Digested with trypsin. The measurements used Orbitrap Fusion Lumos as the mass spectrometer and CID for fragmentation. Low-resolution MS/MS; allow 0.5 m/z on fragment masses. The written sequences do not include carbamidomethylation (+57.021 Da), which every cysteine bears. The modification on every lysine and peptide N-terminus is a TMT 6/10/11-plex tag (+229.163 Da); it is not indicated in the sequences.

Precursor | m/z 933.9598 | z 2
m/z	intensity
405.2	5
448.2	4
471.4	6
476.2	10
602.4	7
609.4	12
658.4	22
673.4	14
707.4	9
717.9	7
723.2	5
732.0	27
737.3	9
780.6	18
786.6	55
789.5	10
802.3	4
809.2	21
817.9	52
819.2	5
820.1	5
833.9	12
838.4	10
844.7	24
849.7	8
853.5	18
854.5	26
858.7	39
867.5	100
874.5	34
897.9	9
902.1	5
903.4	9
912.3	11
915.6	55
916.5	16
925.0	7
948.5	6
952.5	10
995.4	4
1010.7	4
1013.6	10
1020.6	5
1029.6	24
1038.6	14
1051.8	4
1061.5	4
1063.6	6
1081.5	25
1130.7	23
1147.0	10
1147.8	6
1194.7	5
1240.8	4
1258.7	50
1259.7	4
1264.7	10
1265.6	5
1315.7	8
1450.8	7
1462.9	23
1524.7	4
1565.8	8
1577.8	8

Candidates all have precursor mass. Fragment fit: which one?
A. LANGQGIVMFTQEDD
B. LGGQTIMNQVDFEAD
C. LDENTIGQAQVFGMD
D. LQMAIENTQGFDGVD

LQMAIENTQGFDGVD, listed as D. Matched b and y ions per candidate: 1 for A, 1 for B, 4 for C and 20 for D.

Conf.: 99%
Annotated peaks: 405.2 [y4]; 471.4 [b2]; 602.4 [b3]; 609.4 [y6]; 673.4 [b4]; 737.3 [y7]; 786.6 [b5]; 838.4 [y8]; 915.6 [b6]; 916.5 [b6 M+1]; 925.0 [precursor-H2O^2+]; 952.5 [y9]; 1029.6 [b7]; 1063.6 [y10-H2O]; 1081.5 [y10]; 1130.7 [b8]; 1194.7 [y11]; 1240.8 [b9-H2O]; 1258.7 [b9]; 1259.7 [b9 M+1]; 1315.7 [b10]; 1462.9 [b11]; 1524.7 [y14]; 1577.8 [b12]